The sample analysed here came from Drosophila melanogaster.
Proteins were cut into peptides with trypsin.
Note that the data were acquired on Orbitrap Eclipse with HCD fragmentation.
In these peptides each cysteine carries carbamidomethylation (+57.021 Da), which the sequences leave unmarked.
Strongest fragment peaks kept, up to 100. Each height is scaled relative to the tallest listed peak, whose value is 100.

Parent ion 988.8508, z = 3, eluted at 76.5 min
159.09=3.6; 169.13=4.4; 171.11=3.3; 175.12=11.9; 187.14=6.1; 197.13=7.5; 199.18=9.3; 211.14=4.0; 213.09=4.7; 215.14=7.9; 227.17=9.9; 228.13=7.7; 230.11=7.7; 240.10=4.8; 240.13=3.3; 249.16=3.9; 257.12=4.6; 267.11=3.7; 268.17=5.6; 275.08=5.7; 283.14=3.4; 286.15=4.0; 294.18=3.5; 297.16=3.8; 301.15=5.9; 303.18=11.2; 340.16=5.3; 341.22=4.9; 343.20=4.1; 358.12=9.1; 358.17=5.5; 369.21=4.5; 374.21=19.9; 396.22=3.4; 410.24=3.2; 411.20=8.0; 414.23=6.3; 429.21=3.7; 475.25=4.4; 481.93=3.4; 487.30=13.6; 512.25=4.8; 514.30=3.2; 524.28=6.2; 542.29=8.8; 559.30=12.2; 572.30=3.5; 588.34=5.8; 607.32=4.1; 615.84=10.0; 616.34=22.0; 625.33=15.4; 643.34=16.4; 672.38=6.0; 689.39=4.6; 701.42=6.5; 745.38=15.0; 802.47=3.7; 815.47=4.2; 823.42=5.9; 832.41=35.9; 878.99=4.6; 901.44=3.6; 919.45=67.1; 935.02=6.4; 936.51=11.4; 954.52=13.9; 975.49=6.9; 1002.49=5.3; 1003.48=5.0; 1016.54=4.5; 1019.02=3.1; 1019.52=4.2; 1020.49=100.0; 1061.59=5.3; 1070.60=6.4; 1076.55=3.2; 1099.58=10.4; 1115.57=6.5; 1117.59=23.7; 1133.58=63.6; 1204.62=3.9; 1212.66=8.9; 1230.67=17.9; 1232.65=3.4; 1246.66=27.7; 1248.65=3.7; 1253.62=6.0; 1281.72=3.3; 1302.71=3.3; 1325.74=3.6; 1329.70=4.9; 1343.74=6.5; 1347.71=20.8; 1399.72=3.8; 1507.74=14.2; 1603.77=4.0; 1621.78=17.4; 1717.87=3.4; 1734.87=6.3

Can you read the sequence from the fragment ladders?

Precursor at m/z 988.8508 and 3+, hence neutral mass 2963.531 Da.

y ions, from the C-terminus, starting at water plus a proton (19.018):
y1 175.12: +156.10 = R
y2 303.18: +128.06 = Q
y3 374.21: +71.03 = A
y4 487.30: +113.09 = L/I
y5 616.34: +129.04 = E
y6 745.38: +129.04 = E
y7 832.41: +87.03 = S
y8 919.45: +87.04 = S
y9 1020.49: +101.04 = T
y10 1133.58: +113.09 = L/I
y11 1246.66: +113.08 = L/I
y12 1347.71: +101.05 = T
y13 1507.74: +160.03 = C(+57.02)
y14 1621.78: +114.04 = N
y15 1734.87: +113.09 = L/I
Step from the last y ion to MH+: 1229.67 = an unread stretch

Reading the b ions from the N-terminus, with a proton (1.007) as the start:
b2 215.14: +214.13 = perhaps L/I + T (order unknown)
b? 343.20: +128.06 = perhaps Q, or A + G (order unknown)
b? 414.23: +71.03 = A
b? 542.29: +128.06 = perhaps Q, or A + G (order unknown)
b? 643.34: +101.05 = T
b? 954.52: +311.18 = an unread stretch
b? 1117.59: +163.07 = Y
b? 1230.67: +113.08 = L/I
b? 1343.74: +113.07 = L/I

From these steps alone: [214.13][128.06]A[128.06]T[311.18]YLLNCTLLTSSEELAQR. Mass does not tell L from I, so L stands for either.

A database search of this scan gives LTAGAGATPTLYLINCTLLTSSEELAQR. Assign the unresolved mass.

LT weighs 214.132, for the gap of 214.13.
AG weighs 128.059, for the gap of 128.06.
GA weighs 128.059, for the gap of 128.06.
PTL weighs 311.185, for the gap of 311.18.
Total: 2963.527 Da calculated, 2963.531 Da from the precursor.

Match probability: 99%
Ion assignments: 175.12 y1; 187.14 a2; 197.13 b2-H2O; 199.18 internal LI-CO; 215.14 b2; 227.17 internal LI; 228.13 internal IN; 230.11 internal TAG; 257.12 internal AGAG; 268.17 b3-H2O; 275.08 internal NC; 286.15 y2-NH3; 301.15 internal TAGA; 303.18 y2; 341.22 internal LIN; 343.20 b4; 374.21 y3; 396.22 b5-H2O; 414.23 b5; 475.25 internal PTLY; 487.30 y4; 514.30 a7; 524.28 b7-H2O; 542.29 b7; 588.34 internal PTLYL; 616.34 y5; 625.33 b8-H2O; 643.34 b8; 701.42 internal PTLYLI; 745.38 y6; 823.42 b10-H2O; 832.41 y7; 901.44 y8-H2O; 919.45 y8; 936.51 b11-H2O; 954.52 b11; 1002.49 y9-H2O; 1020.49 y9; 1099.58 b12-H2O; 1115.57 y10-H2O; 1117.59 b12; 1133.58 y10; 1212.66 b13-H2O; 1230.67 b13; 1246.66 y11; 1325.74 b14-H2O; 1329.70 y12-H2O; 1343.74 b14; 1347.71 y12; 1507.74 y13; 1603.77 y14-H2O; 1621.78 y14; 1734.87 y15